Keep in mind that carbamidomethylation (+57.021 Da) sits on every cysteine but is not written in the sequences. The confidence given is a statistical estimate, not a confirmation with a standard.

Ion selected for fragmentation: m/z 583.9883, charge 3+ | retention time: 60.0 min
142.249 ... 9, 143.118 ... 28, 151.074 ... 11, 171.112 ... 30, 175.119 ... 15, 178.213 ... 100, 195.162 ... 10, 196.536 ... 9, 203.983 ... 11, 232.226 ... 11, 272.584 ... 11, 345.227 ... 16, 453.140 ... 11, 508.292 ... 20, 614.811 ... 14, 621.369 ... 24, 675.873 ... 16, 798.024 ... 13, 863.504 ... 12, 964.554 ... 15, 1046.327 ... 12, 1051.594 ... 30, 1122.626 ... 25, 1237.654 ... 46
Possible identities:
1. VAAGTLDASTK[+114.0429]IYAVR | near certain
PTMs: a diglycine remnant of ubiquitin on K11 | Monoisotopic mass: 1748.9421 Da | Bond coverage: 11 of 15 | Neutral mass: 1748.943 Da | Stretches of unproven order: V1-A2, A3-T5, A14-V15
Assigned peaks:
142.249 ... 9 "?", 143.118 ... 28 "a2+", 151.074 ... 11 "?", 171.112 ... 30 "b2+", 175.119 ... 15 "y1+", 178.213 ... 100 "?", 195.162 ... 10 "?", 196.536 ... 9 "?", 203.983 ... 11 "?", 232.226 ... 11 "?", 272.584 ... 11 "?", 345.227 ... 16 "y3+", 453.140 ... 11 "?", 508.292 ... 20 "y4+", 614.811 ... 14 "?", 621.369 ... 24 "y5+", 675.873 ... 16 "y11++", 798.024 ... 13 "?", 863.504 ... 12 "y6+", 964.554 ... 15 "y7+", 1046.327 ... 12 "?", 1051.594 ... 30 "y8+", 1122.626 ... 25 "y9+", 1237.654 ... 46 "y10+"

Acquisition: The specimen is from Homo sapiens. The sample: strain: HEK293T; material: cells; genotype: mysterin ATPase mutant (K2426A/K2775A) overexpression; extract: K-ε-GG ubiquitin remnant peptide enrichment. Digestion: trypsin. For these measurements the instrument was Orbitrap Fusion Lumos and fragmentation was done by HCD.